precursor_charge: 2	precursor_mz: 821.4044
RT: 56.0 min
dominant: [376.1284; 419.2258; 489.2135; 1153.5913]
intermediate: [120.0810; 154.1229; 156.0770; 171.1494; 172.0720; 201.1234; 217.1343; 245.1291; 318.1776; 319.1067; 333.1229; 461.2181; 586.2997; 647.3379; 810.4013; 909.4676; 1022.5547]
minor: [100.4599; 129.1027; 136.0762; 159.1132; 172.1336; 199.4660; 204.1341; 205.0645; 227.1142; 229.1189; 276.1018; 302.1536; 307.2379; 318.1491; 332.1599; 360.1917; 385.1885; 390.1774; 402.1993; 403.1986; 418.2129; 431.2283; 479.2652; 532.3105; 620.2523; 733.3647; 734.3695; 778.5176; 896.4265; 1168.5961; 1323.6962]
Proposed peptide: [+43.0058]-GAM[+15.9949]GIMLVYDITNGK (probable)
Modifications: carbamylation on the N-terminus and oxidation on M3
Theoretical neutral mass: 1640.7902 Da
Mass error: +2.5 ppm
Share of listed intensity explained: 63%
Bonds covered: 12 of 14
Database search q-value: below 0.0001
From protein: Ras-related protein Rab-10 (Rab10, P61027)
Species: Mus musculus
Order taken from the database: G1-A2, G14-K15
Peak annotations: 204.1341 is y2 +GK | 318.1776 is y3 +N | 419.2258 is y4 +T | 532.3105 is y5 +I | 647.3379 is y6 +D | 810.4013 is y7 +Y | 909.4676 is y8 +V | 1022.5547 is y9 +L | 1153.5913 is y10 +M | 1323.6962 is y12 +GI | 172.0720 is b2 +[+43.0058]-GA | 319.1067 is b3 +M[+15.9949] | 376.1284 is b4 +G | 489.2135 is b5 +I | 620.2523 is b6 +M | 129.1027 is y1-H2O | 402.1993 is y4-NH3 | 461.2181 is a5 | 201.1234 is DI-CO internal | 205.0645 is M[+15.9949]G internal | 229.1189 is DI internal | 276.1018 is AM[+15.9949]G internal | 302.1536 is GIM internal | 318.1491 is M[+15.9949]GI internal | 136.0762 is Imm-Y

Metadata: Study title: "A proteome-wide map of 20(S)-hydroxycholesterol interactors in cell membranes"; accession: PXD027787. The sample originates from Mus musculus. The sample: strain: NIH3T3; material: cell lysate; extract: biotinylated 20(S)-hydroxycholesterol probe pulldown. Digestion enzyme: trypsin. Precursors were fragmented using HCD.